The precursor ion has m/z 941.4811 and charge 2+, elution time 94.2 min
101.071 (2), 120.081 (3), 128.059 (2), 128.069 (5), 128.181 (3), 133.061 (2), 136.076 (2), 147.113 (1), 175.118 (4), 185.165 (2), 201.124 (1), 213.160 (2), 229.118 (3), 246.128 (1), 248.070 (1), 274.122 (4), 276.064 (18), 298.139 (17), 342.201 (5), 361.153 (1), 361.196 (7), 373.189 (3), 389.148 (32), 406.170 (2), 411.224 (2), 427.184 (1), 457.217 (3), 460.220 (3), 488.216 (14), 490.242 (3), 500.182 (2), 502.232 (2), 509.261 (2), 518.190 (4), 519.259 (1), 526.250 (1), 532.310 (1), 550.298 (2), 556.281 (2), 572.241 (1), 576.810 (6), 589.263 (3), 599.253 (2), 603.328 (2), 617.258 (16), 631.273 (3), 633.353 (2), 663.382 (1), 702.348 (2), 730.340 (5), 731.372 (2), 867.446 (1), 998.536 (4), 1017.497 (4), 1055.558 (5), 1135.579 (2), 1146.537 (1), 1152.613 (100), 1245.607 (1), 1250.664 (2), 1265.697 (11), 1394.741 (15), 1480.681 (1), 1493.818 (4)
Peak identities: 175.118 (y1 +R); 361.196 (y2 +W); 490.242 (y3 +E); 603.328 (y4 +I); 998.536 (y8); 1055.558 (y9 +G); 1152.613 (y10 +P); 576.810 (y10++); 1265.697 (y11 +L); 633.353 (y11++); 1394.741 (y12 +E); 1493.818 (y13 +V); 276.064 (b2 +DC[+57.0215]); 389.148 (b3 +L); 488.216 (b4 +V); 617.258 (b5 +E); 730.340 (b6 +L); 1135.579 (y10-NH3); 599.253 (b5-H2O); 248.070 (a2); 361.153 (a3); 460.220 (a4); 589.263 (a5); 702.348 (a6); 185.165 (int. LV-CO); 201.124 (int. VE-CO); 213.160 (int. LV); 229.118 (int. VE); 246.128 (int. C[+57.0215]L-CO); 274.122 (int. C[+57.0215]L); 342.201 (int. LVE); 373.189 (int. C[+57.0215]LV); 502.232 (int. C[+57.0215]LVE); 550.298 (int. PGGPLQ); 101.071 (imm. Q)
Proposed peptides:
* DC[+57.0215]LVELPGGPLQIEWR, 99%
Mods: carbamidomethylation on C2
Elemental formula: C84H132N22O25S
Explained intensity: 79%
Cleavages seen: 11 of 15

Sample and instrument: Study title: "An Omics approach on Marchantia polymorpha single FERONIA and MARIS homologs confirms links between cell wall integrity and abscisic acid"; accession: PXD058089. Taxonomy: Marchantia polymorpha. Sample conditions: run type: fraction series; material: thallus with rhizoids; pooled conditions: Tak-1, Tak-2, Mpfer-1, Mpmri-1; extract: strong cation exchange fractionation; fraction: SCX fraction 6. Peptides were produced with trypsin as the protease. Acquisition details: instrument Q Exactive Plus, fragmentation HCD.